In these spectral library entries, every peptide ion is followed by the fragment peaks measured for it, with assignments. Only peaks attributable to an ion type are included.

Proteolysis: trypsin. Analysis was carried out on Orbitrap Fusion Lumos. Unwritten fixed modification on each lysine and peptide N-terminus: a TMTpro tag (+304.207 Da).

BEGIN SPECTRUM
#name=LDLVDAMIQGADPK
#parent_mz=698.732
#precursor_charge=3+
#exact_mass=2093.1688
mz        Abund     label
-----------------------------
215.103   8         internal VD
274.690   13        y2 2+
299.170   4         internal IQG
372.151   5         internal QGAD
418.299   10        b1
451.320   18        y1
533.328   16        b2
548.373   100       y2
646.408   36        b3
663.401   7         y3
734.432   4         y4
745.473   12        b4
791.461   15        y5
860.504   42        b5
902.498   4         y6-NH3
919.510   4         y6
931.542   50        b6
1062.581  28        b7
1175.663  4         b8
END SPECTRUM
Est. probability: 99%

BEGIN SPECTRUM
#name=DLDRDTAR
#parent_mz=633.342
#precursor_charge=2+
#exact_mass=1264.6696
mz        Abund     label
-----------------------------
175.119   18        y1
246.156   4         y2
309.669   3         y5 2+
329.193   3         y3-H2O
347.203   47        y3
414.720   3         y7-H2O 2+
420.241   23        b1
423.724   20        y7 2+
444.220   3         y4-H2O
445.203   5         y4-NH3
460.244   4         b5 2+
462.230   20        y4
500.245   3         internal LDRD
533.327   3         b2
546.285   12        b7 2+
618.331   25        y5
624.336   100       p-H2O 2+
624.829   96        p-NH3 2+
648.352   30        b3
716.330   2         y6-NH3
804.452   4         b4
828.431   9         y7-H2O
829.413   6         y7-NH3
846.441   10        y7
902.453   6         b5-NH3
919.480   26        b5
END SPECTRUM
Est. probability: 99%